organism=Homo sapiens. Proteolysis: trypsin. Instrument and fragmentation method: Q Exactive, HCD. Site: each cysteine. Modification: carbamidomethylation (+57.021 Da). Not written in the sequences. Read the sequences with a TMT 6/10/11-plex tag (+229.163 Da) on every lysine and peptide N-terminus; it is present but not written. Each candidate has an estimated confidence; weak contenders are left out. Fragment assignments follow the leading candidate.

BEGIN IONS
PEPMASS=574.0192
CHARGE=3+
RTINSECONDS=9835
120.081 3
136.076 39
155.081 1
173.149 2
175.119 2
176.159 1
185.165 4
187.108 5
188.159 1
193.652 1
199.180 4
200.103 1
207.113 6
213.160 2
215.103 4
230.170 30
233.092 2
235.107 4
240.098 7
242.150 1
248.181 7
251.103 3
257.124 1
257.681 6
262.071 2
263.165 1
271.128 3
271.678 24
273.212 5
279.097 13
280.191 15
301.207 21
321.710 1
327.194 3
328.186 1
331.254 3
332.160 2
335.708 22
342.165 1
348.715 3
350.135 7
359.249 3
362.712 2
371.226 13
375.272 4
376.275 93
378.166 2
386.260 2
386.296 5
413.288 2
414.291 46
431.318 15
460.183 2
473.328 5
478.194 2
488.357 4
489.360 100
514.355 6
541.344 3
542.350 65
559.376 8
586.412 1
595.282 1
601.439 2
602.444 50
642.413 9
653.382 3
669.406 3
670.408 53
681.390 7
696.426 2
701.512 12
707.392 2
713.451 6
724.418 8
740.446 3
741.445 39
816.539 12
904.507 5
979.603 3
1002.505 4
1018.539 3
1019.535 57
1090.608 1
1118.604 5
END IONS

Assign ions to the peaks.
  489.360 y(2)+
  376.275 y(1)+
  542.350 b(3)+
  1019.535 b(7)+
  670.408 b(4)+
  602.444 y(3)+
  414.291 b(2)+
  741.445 b(5)+
  136.076 Y immonium
  230.170 intact tag
  301.207 b(1)+
  279.097 internal YD
  816.539 y(5)+
  701.512 y(4)+
  642.413 a(4)+
  724.418 b(5)-NH3+
  350.135 internal AYD
  207.113 internal AY-CO
  514.355 a(3)+
  713.451 a(5)+
  273.212 a(1)+
  386.296 a(2)+
  904.507 b(6)+
  187.108 internal DV-CO
  1118.604 b(8)+
  215.103 internal DV
  185.165 internal VL-CO
  1002.505 b(7)-NH3+
  235.107 internal AY
  653.382 b(4)-NH3+
  979.603 y(6)+
  359.249 y(1)-NH3+
  251.103 internal YD-CO
  478.194 internal QAYD
  378.166 internal YDV
  213.160 internal VL
  200.103 internal QA
  242.150 internal LQ
  257.124 internal QQ
  328.186 internal DVL
  1090.608 a(8)+

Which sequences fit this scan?
ALQQAYDVLIK (prob. 0.99)

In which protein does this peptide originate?
DENN domain-containing protein 4C (DENND4C, Q5VZ89), residues 799 to 809.